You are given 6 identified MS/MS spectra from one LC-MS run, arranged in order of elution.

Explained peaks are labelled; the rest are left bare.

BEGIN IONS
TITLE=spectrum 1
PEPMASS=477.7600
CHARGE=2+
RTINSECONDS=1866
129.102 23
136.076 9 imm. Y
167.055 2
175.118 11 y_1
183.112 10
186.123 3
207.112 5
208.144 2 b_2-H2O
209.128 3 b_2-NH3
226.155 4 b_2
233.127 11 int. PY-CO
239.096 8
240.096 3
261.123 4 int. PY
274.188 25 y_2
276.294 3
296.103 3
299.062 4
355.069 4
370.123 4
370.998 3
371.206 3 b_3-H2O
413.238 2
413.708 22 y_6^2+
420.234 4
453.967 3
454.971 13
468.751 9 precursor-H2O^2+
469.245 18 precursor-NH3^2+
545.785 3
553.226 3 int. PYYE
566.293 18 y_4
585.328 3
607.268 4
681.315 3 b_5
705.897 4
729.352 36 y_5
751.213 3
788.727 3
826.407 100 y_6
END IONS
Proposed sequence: KPYYEVR - good, 90%

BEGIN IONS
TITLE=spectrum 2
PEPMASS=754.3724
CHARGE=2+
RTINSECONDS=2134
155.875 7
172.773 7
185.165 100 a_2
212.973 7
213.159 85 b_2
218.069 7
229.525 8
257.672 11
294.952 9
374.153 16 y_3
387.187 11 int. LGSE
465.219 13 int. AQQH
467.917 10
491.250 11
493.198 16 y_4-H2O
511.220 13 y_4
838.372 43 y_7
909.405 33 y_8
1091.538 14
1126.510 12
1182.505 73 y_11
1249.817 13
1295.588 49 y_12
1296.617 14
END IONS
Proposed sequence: VILGSEAAQQHPEE - good, 90%

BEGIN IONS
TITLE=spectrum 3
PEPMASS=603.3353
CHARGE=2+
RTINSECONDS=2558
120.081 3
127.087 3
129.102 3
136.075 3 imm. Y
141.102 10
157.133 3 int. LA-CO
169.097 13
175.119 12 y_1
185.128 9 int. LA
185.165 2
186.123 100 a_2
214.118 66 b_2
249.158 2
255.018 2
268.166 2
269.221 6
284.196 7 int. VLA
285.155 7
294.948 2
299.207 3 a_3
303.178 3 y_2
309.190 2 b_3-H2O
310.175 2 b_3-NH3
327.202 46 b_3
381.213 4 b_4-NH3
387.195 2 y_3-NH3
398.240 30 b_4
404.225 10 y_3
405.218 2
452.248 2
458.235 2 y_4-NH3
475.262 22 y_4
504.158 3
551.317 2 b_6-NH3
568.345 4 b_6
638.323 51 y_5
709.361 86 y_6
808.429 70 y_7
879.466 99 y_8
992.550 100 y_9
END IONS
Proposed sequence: NVLAVAYATQR - firm, 99%

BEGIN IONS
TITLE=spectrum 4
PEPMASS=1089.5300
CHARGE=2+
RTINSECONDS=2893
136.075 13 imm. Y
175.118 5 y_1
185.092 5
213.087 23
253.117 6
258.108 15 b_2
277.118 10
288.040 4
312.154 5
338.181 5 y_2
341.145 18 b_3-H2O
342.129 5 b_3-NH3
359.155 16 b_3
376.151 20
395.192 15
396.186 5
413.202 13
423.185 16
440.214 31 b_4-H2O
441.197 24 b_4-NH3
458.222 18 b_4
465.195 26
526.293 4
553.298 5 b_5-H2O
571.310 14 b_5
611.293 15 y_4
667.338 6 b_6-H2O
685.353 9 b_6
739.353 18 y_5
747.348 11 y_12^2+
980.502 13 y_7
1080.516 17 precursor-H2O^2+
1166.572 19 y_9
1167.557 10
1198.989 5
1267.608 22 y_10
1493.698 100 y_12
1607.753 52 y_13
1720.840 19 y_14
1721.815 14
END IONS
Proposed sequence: QETVINPETGEQIQSWYR - firm, 99%

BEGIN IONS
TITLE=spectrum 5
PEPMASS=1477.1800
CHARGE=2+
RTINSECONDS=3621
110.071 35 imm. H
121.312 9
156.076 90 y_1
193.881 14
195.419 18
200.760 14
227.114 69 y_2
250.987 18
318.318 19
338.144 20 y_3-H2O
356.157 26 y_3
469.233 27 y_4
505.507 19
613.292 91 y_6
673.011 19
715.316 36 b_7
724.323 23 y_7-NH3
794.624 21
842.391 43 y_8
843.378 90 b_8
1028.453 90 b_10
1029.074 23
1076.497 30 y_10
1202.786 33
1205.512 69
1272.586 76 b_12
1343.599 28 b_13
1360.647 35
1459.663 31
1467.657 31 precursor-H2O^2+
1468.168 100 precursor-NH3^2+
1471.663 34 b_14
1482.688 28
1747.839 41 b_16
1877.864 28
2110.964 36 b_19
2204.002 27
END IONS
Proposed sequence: AYAANSHQGQMLAQYIESFTQGSIEAH via the M+1 peak - good, 85% or other - speculative, 15%

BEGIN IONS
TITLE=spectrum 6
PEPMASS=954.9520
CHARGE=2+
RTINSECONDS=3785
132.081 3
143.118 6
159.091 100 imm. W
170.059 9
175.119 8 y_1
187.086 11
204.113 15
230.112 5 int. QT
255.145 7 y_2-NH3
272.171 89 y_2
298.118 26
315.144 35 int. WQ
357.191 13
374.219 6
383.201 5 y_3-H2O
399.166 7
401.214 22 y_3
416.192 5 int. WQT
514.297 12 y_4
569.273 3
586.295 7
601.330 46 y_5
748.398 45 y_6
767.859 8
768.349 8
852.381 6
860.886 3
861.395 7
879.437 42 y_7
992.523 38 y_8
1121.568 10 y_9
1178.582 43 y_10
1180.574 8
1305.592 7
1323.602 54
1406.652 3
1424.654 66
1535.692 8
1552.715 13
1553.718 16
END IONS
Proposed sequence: (ac)-LWQTC(cam)GELMFSLEPR - firm, 99%

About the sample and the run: Organism(s): Homo sapiens. Spectra were acquired by HCD fragmentation.